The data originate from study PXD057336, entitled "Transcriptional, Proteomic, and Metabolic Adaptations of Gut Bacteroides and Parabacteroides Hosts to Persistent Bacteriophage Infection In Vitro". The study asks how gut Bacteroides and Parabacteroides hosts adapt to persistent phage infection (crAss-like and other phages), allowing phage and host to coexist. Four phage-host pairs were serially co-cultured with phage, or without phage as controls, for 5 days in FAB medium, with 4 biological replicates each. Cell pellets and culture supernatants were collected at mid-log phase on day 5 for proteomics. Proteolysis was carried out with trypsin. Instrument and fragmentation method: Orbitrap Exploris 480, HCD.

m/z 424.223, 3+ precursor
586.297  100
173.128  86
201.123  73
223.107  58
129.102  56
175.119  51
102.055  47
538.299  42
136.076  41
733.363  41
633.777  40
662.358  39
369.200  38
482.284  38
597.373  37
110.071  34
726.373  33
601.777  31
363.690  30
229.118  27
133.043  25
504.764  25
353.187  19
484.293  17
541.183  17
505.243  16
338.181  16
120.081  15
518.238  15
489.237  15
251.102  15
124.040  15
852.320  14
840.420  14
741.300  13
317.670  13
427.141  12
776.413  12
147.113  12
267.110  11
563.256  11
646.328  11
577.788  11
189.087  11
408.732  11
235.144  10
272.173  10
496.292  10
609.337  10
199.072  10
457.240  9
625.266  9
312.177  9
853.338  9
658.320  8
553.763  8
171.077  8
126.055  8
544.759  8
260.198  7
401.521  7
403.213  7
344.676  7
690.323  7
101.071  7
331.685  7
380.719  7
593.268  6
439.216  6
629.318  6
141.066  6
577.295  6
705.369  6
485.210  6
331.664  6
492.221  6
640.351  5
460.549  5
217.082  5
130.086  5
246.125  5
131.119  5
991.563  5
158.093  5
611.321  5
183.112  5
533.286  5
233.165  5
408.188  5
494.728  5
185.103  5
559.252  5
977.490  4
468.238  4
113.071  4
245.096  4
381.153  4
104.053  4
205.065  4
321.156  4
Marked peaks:
175.12: y1
338.18: y2
538.30: y4
609.34: y5
504.76: y8²⁺
586.30: y9²⁺
533.29: b4
331.66: b5²⁺
733.36: b6
158.09: y1-NH3
321.16: y2-NH3
408.19: y3-NH3
577.30: y9-H2O²⁺
577.79: y9-NH3²⁺
235.14: a2
705.37: a6
563.26: int(YRNE)
102.06: E immonium
136.08: Y immonium
Sequence: VYRNEAISYR
Conf.: 0.99
Elemental formula: C56H87N17O17; Calculated monoisotopic mass: 1269.6466 Da; Bonds covered: 7 of 9; Stretches of unproven order: R3-N4, I7-S8
Looks chimeric with: VESLC(+57.02)EHNPM(+15.99)LGHR, 4+, precursor 424.45. Ions: b2 229.12, y2 312.18, y3 369.20, y4 482.28, y5 629.32, y6 726.37, y7 840.42